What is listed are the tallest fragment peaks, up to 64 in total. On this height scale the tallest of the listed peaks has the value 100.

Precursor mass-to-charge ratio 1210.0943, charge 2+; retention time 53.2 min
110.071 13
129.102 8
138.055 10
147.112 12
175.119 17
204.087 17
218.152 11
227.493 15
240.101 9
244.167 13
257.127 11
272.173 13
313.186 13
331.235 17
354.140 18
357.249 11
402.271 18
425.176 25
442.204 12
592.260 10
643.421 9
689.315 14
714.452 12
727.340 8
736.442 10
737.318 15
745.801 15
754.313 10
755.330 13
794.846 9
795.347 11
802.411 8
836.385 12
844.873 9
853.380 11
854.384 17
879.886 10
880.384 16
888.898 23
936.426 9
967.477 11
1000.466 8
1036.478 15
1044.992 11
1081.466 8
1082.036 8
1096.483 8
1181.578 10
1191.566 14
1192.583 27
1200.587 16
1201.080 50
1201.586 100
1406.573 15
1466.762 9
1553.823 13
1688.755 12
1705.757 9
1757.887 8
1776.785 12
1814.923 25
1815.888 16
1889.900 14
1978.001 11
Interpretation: QQNAYGGFSSTQDTVVALQALAK with a sodium ion in place of a proton (+21.982 Da) (unlocalised)
Estimated confidence: strong
From protein: Alpha-2-macroglobulin like 1 (A2ML1, F1MB32) | Location: 1232-1254 | Observed mass: 2418.174 Da
What each peak is: y1 at 147.112 | y2 at 218.152 | y3 at 331.235 | y4 at 402.271 | y6 at 643.421 | y7 at 714.452 | y14 at 1466.762 | y15 at 1553.823 | y17 at 1757.887 | y18 at 1814.923 | y19 at 1978.001 | y21 2+ at 1082.036 | b2 at 257.127 | b4 at 442.204 | b13 at 1406.573 | b16 at 1705.757 | b17 at 1776.785 | b18 at 1889.900 | y1-H2O at 129.102 | b2-NH3 at 240.101 | b3-NH3 at 354.140 | b4-NH3 at 425.176 | p-H2O 2+ at 1201.080 | p-NH3 2+ at 1201.586 | internal ALQ at 313.186

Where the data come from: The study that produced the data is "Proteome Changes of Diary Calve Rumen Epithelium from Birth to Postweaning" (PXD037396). Species of origin: Bos taurus. Sample details: strain: Holstein; material: rumen epithelium. Proteins were cut into peptides with trypsin. Recorded with HCD fragmentation (instrument: Q Exactive HF).